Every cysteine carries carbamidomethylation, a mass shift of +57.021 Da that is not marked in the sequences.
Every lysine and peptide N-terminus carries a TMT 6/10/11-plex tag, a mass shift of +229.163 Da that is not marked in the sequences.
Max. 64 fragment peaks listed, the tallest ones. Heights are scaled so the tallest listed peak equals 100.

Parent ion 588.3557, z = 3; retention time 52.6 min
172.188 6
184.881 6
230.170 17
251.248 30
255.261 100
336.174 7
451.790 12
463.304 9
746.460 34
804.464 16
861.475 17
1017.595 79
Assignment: SLKDDPSVSK
Posterior probability: 0.80
What each peak is: 230.170 [intact tag], 451.790 [b4++], 463.304 [y2], 746.460 [y5], 861.475 [y6], 1017.595 [b5]

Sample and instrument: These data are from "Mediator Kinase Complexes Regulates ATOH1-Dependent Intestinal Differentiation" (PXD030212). This sample is of Mus musculus origin. Sample conditions: material: small intestinal organoids. Digestion enzyme: trypsin. Mass spectrometer used: Orbitrap Exploris 480.